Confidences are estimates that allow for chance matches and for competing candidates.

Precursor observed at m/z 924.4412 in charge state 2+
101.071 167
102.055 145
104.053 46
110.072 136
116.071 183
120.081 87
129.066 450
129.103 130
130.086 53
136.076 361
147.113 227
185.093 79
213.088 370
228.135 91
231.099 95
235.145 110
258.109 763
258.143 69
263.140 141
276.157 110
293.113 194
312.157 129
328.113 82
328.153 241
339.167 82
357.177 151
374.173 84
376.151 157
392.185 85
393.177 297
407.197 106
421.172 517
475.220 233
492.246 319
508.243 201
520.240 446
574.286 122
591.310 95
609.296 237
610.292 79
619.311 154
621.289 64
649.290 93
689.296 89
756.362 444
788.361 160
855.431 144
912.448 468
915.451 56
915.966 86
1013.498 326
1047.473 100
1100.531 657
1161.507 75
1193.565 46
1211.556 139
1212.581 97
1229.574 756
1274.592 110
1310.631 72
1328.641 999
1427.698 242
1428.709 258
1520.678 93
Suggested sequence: GAEYVVESTGVFTTMEK
Match probability: 0.99
Lower-ranked matches: none
PTMs: none; Chemical formula: C81H126N18O29S; Calculated monoisotopic mass: 1846.8659 Da; Precursor mass error: +1.1 ppm; Cleavages seen: 15 of 16; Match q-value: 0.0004; Neutral mass: 1846.868 Da; Cleavage: one end was not made by the enzyme
Assigned peaks:
a2+	101.071
immonium E	102.055
immonium M	104.053
immonium F	120.081
b2+	129.066
y1-H2O+	129.103
y1-NH3+	130.086
immonium Y	136.076
y1+	147.113
int. YV-CO	235.145
b3+	258.109
y2-H2O+	258.143
int. YV	263.140
y2+	276.157
int. EY	293.113
int. EYV-H2O	374.173
int. EYV	392.185
a4+	393.177
y3+	407.197
b4+	421.172
a5+	492.246
y4+	508.243
b5+	520.240
a6+	591.310
y5+	609.296
b6+	619.311
y6+	756.362
y7+	855.431
y8+	912.448
y9+	1013.498
y10+	1100.531
y11-H2O+	1211.556
y11+	1229.574
y12-H2O+	1310.631
y12+	1328.641
y13+	1427.698
y13+ 13C	1428.709

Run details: The analysed material came from Mus musculus. The sample: strain: C57BL/10J; extract: SDS lysate, MED FASP LysC and trypsin digest. The protease used was trypsin. Peptides were fragmented with HCD and the spectra were recorded on Q Exactive HF.